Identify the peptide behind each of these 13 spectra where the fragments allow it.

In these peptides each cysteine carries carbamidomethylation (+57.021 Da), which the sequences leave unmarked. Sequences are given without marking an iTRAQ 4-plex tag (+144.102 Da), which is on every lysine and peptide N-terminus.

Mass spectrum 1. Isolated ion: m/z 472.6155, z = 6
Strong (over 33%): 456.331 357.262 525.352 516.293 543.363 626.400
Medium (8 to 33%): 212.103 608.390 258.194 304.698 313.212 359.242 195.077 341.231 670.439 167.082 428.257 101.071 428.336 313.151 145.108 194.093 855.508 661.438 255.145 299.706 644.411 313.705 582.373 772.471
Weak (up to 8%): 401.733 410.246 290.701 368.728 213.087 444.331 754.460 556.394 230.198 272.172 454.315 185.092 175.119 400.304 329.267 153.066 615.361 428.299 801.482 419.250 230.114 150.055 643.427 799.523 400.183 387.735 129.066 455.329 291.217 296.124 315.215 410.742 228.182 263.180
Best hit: no confident match

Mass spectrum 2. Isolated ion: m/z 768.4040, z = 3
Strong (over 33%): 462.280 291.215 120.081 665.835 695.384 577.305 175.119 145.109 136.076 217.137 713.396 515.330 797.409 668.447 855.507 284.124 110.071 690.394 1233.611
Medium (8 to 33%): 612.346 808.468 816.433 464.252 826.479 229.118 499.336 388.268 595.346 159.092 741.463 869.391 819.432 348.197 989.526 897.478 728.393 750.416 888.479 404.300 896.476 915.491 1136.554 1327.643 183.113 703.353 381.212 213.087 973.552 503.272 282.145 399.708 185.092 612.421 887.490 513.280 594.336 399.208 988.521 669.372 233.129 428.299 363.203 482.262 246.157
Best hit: none found

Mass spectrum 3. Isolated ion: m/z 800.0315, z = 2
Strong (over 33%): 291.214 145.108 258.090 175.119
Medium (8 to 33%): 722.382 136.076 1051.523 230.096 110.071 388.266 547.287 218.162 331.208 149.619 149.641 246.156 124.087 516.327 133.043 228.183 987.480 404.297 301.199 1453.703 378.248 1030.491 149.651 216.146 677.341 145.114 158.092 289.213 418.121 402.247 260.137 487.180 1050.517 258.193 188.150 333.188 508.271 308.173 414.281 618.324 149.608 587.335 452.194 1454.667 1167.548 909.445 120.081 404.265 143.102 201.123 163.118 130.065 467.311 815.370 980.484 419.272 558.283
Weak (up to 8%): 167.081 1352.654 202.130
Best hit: no peptide assigned

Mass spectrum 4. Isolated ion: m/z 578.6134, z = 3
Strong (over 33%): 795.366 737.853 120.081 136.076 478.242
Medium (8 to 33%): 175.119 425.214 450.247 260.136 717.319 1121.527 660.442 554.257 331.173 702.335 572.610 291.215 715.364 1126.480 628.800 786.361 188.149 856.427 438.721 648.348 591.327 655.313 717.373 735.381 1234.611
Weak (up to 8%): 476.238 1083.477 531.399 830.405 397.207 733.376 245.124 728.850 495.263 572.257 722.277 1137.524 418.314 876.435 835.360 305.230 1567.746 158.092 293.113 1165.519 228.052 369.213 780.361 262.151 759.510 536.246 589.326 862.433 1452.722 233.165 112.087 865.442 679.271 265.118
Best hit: unidentified

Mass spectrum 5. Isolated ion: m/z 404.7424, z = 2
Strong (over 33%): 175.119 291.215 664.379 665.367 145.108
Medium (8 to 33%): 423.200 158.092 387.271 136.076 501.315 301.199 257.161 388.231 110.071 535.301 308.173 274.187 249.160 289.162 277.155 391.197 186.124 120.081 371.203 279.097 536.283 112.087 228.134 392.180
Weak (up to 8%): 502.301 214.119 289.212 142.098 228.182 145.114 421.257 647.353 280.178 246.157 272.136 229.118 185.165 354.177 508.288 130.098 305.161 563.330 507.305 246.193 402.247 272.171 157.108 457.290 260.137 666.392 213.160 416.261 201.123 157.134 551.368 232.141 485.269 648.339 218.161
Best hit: none found

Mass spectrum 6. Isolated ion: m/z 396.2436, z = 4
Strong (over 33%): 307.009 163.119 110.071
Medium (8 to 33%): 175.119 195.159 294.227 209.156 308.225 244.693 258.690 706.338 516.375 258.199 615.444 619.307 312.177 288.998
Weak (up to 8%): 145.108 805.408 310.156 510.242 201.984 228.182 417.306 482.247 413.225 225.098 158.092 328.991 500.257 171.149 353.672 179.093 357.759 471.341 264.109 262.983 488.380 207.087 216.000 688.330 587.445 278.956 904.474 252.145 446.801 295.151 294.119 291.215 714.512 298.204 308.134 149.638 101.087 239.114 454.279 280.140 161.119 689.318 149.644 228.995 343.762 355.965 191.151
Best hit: none found

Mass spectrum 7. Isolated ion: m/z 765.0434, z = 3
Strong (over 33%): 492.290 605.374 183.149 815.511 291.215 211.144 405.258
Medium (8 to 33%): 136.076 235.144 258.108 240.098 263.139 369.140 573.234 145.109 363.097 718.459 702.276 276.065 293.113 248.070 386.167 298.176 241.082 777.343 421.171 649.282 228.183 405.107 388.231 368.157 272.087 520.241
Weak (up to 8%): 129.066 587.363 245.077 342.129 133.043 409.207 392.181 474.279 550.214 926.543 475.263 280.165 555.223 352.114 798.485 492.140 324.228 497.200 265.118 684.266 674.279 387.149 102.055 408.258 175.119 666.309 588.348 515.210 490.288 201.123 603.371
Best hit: no peptide assigned

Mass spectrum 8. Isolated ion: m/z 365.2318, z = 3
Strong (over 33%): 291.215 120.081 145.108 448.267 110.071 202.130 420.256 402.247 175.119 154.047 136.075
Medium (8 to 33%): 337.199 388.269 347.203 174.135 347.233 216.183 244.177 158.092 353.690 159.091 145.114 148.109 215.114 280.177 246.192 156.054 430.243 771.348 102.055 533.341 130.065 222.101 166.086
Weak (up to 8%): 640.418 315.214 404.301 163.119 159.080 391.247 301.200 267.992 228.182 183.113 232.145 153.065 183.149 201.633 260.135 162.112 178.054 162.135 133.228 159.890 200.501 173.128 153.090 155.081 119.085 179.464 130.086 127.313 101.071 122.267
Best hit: VFGILEK (likely, 75%); else none of these (long shot, 25%)
Peaks accounted for: 102.055 imm E, 120.081 imm F, 145.108 whole tag, 216.183 a1, 244.177 b1, 291.215 y1, 391.247 b2, 402.247 y2-H2O, 420.256 y2, 448.267 b3, 533.341 y3

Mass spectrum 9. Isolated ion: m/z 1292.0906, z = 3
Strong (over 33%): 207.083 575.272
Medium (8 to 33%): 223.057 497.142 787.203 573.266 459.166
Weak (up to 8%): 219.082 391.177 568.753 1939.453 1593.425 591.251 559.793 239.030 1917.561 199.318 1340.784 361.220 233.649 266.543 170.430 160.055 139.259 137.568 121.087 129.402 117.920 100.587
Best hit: not identified

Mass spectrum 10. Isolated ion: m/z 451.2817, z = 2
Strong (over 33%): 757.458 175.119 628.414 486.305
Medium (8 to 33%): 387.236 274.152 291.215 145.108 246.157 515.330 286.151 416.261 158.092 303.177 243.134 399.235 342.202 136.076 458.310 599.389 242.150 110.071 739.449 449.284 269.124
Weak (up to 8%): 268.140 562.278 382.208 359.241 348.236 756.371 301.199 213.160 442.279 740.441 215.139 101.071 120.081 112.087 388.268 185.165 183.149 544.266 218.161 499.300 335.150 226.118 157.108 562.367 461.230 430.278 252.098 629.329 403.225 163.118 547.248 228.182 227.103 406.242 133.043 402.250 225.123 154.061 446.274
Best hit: unassigned

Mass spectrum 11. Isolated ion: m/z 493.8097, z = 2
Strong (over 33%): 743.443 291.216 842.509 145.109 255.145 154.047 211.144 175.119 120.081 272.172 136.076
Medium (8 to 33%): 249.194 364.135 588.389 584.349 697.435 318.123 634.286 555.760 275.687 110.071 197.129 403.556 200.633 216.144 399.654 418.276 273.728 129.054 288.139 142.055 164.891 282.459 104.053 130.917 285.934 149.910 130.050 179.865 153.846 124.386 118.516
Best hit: unassigned

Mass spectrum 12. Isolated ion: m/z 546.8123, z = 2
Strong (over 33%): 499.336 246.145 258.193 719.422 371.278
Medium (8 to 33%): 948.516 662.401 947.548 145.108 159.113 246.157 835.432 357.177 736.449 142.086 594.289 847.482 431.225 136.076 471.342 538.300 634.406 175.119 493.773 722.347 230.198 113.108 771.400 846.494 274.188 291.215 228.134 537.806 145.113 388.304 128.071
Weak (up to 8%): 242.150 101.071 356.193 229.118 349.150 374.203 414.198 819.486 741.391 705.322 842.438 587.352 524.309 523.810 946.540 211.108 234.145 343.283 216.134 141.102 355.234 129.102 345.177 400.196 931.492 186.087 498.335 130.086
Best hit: unknown

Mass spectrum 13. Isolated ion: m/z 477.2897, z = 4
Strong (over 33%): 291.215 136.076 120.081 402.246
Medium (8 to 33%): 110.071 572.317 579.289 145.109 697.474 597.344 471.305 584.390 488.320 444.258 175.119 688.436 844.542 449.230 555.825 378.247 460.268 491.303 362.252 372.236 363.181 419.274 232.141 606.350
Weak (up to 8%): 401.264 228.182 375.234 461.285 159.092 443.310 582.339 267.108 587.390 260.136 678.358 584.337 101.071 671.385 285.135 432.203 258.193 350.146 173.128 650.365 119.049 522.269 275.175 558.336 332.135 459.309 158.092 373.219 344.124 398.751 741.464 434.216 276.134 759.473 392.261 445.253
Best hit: not identified

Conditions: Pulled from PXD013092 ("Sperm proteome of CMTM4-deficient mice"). The material is from Mus musculus. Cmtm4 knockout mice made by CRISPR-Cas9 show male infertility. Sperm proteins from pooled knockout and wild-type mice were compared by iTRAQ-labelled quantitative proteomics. The sample: material: sperm; itraq mix: Cmtm4 knockout and wild type. Digestion enzyme: trypsin. MS instrument: Q Exactive.